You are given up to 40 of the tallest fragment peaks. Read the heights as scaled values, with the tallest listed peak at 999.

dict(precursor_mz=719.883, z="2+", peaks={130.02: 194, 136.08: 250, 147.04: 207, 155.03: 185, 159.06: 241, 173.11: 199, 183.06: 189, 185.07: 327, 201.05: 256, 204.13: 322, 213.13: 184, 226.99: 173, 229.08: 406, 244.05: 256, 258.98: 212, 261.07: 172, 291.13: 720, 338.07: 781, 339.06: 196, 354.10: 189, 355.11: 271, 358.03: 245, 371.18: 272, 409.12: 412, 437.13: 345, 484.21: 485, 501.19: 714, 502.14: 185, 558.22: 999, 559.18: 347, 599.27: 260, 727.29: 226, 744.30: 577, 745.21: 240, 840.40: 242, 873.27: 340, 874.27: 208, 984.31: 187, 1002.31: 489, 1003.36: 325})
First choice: (pyro)-QLLVEEWGPLSGK
Chance of being right: 99%
Other contenders: none
Explained intensity: 62%
Source protein: F-box only protein 50 (Nccrp1, G3X9C2)
Position in protein: 62-74
Species: Mus musculus
Peak labels: 130.02 = y1-NH3, 147.04 = y1, 159.06 = imm. W, 204.13 = y2, 291.13 = y3, 338.07 = b3, 437.13 = b4, 484.21 = y5-NH3, 501.19 = y5, 502.14 = y5 M+1, 558.22 = y6, 559.18 = y6 M+1, 727.29 = y7-NH3, 744.30 = y7, 745.21 = y7 M+1, 873.27 = y8, 874.27 = y8 M+1, 984.31 = y9-H2O, 1002.31 = y9, 1003.36 = y9 M+1

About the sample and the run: Source species: Mus musculus. These spectra were measured on Orbitrap Fusion Lumos. Fragments were measured at unit resolution, so match them within 0.5 m/z.